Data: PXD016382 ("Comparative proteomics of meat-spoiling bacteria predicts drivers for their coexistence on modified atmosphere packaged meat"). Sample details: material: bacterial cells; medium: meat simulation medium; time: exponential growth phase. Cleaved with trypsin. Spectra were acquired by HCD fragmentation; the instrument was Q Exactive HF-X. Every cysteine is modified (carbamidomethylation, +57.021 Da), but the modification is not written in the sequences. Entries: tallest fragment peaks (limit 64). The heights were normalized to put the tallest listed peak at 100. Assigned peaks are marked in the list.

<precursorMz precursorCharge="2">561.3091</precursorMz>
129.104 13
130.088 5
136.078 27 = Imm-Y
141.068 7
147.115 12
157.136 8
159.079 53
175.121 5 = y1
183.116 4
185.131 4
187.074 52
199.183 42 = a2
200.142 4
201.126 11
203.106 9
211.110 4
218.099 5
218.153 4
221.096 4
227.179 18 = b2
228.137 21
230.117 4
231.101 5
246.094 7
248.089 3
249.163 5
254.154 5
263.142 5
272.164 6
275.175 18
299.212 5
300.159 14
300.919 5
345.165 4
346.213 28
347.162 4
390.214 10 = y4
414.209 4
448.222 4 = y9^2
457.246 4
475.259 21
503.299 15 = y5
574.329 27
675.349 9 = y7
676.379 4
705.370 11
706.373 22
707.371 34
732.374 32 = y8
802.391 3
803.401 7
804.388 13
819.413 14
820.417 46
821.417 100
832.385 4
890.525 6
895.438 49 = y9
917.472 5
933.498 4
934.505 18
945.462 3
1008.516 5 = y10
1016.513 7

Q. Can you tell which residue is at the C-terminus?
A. That is arginine (R).

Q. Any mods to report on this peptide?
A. No, none to report.

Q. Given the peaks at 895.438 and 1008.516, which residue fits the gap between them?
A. The gap comes to 113.078. The residue that fits is leucine or isoleucine (L/I), residue mass 113.084.

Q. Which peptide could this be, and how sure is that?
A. LLYGGDIGSAR, 0.99
Likely co-fragmented peptide: DAINMVEAGAK, charge 2, m/z 559.79; its peaks: y1 147.115, b2 187.074, y2 218.153, y3 275.175, b3 300.159, y4 346.213, y5 475.259, y6 574.329, y7 705.370, y8 819.413